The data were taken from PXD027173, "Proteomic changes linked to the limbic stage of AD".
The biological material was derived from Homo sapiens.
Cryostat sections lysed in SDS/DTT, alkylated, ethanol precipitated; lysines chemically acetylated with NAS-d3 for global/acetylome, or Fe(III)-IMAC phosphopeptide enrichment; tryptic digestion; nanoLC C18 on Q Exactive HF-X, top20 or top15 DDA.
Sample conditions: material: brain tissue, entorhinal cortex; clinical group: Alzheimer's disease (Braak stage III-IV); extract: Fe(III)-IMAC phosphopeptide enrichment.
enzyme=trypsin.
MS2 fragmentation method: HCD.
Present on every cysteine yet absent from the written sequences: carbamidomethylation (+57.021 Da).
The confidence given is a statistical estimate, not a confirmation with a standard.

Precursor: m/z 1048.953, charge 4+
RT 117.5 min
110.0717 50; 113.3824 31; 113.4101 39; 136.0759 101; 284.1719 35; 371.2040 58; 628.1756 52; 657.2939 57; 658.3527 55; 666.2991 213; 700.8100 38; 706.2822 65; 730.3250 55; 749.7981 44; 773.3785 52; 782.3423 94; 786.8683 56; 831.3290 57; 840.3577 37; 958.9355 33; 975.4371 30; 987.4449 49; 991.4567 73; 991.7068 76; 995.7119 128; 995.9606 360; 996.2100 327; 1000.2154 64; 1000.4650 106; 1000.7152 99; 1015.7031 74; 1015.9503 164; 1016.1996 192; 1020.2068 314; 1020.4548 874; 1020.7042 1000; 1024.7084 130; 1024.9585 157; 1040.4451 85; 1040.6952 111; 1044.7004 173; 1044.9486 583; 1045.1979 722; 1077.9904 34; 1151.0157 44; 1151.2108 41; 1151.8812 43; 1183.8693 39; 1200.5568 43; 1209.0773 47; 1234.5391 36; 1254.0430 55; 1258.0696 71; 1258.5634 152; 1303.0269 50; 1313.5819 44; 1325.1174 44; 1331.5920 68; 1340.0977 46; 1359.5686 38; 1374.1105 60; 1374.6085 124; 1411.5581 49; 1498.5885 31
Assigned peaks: 284.1719: y2 +HK, 371.2040: y3 +S, 658.3527: y6 +SSL, 773.3785: y7 +D, 1234.5391: y11, 1331.5920: y12 +P, 666.2991: y12++, 1498.5885: y13 +S(ph), 749.7981: y13++, 831.3290: y14++ +Y, 995.9606: b19++, 1313.5819: y12-H2O, 657.2939: y12-H2O++, 700.8100: y13-H3PO4++, 782.3423: y14-H3PO4++, 628.1756: b5-NH3, 786.8683: b15-NH3++, 958.9355: b18-NH3++, 987.4449: b19-NH3++, 1151.0157: b22-NH3++, 1200.5568: b23-NH3++, 1258.0696: b24-NH3++, 1044.7004: parent-NH3++++, 110.0717: Imm-H, 136.0759: Imm-Y, 1044.9486: parent-NH3++++ iso1, 1045.1979: parent-NH3++++ iso2, 1258.5634: b24-NH3++ iso1
Potential peptides:
1) QS(ph)PDHPTVGAGVLHITENGPTEVDYS(ph)PSDMQDSSLSHK (confidence 0.75)
2) QS(ph)PDHPTVGAGVLHITENGPTEVDYSPS(ph)DMQDSSLSHK (confidence 0.10)
3) none of these (confidence 0.15)
The doubt is over which residue is modified.
Protein: Microtubule-associated protein 1B (MAP1B, P46821)
Species: Homo sapiens